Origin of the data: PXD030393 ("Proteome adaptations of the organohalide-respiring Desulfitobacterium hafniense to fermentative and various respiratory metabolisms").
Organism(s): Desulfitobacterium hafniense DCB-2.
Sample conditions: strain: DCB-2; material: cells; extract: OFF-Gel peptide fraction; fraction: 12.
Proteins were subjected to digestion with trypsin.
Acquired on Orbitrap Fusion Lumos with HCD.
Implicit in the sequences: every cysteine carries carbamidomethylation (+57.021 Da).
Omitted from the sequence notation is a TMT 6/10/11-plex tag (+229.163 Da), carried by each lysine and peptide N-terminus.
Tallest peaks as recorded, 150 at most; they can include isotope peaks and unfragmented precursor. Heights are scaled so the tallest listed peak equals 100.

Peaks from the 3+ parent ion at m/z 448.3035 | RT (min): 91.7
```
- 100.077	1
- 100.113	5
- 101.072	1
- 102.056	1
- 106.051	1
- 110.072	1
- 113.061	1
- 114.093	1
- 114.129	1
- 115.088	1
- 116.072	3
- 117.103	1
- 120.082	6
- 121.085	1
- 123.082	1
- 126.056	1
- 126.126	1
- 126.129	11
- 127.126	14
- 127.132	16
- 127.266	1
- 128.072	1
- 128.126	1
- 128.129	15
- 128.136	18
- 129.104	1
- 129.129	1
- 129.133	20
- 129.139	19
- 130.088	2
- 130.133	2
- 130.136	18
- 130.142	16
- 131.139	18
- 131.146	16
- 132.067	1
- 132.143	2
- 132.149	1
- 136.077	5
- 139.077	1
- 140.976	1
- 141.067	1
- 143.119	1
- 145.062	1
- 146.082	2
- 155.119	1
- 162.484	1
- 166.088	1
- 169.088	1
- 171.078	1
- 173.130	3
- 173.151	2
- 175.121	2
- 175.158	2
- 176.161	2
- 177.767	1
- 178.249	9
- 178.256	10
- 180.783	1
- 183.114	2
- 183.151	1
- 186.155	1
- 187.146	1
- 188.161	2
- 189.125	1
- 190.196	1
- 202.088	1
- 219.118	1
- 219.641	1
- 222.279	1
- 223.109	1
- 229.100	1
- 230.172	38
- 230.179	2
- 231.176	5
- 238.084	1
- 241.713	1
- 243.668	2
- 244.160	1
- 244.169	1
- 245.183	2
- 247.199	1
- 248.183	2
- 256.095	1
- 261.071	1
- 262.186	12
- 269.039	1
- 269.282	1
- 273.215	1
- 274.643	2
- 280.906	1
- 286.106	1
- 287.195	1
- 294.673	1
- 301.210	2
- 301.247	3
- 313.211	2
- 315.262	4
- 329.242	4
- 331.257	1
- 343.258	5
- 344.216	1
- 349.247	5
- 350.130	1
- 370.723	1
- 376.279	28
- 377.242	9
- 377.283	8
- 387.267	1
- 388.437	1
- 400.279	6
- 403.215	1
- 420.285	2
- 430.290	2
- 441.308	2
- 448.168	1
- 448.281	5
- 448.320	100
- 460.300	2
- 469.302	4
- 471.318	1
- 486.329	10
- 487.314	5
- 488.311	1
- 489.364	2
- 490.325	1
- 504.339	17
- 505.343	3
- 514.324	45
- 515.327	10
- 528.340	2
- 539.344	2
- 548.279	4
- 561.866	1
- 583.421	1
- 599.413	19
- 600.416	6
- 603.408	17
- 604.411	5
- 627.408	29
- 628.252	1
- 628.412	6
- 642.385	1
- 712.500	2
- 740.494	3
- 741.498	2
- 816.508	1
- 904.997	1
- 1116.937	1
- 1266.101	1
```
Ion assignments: y1 (376.279); y2 (504.339); y3 (603.408); b1 (343.258); b2 (400.279); b3 (514.324); b4 (627.408); b5 (740.494); y2-NH3 (487.314); y2-NH3^2 (244.160); a1 (315.262); a3 (486.329); a4 (599.413); a5 (712.500); imm(Q) (101.072); intact tag (230.172); reporter ion (126.126); reporter ion (126.129); reporter ion (127.126); reporter ion (127.132); reporter ion (128.126); reporter ion (128.129); reporter ion (128.136); reporter ion (129.129); reporter ion (129.133); reporter ion (129.139); reporter ion (130.133); reporter ion (130.136); reporter ion (130.142); reporter ion (131.139); reporter ion (131.146); reporter ion+i (132.143); reporter ion+i (132.149); intact tag+i (231.176); y1+i (377.283); y2+i (505.343); b3+i (515.327); a4+i (600.416); y3+i (604.411); b4+i (628.412); b5+i (741.498)
Likeliest peptide: IGNLIVQK (secure, 99%)
Calculated monoisotopic mass: 1341.8750 Da
Error: +10.2 ppm
Matched intensity: 61%